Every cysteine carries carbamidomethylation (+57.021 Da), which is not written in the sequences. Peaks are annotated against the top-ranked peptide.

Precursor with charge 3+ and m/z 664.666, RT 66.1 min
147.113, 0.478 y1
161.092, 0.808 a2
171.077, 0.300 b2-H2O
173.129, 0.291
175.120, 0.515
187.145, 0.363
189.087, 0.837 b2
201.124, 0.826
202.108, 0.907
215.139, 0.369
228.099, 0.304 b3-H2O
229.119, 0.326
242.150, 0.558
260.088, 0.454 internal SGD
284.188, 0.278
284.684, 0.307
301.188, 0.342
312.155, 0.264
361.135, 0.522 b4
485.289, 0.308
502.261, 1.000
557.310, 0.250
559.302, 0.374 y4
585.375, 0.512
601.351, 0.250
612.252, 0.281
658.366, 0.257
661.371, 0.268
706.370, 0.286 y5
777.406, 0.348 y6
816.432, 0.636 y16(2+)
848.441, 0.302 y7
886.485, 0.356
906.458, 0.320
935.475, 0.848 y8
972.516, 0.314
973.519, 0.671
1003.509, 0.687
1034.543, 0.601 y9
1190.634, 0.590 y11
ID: TSGDPSTGVGVVSAAFHQFK (confidence 99%)
Mods: none | Molecular formula: C88H134N24O29 | Calculated monoisotopic mass: 1990.9749 Da | Protein: Bms1-type G domain-containing protein (Esi_0055_0027, D7G469) | Organism: Ectocarpus siliculosus | Observed mass: 1990.976 Da

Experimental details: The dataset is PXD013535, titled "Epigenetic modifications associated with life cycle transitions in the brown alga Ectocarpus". The analysed material came from Ectocarpus siliculosus. The digestion used trypsin. The instrument in this experiment was Q Exactive HF-X; ions were fragmented by HCD.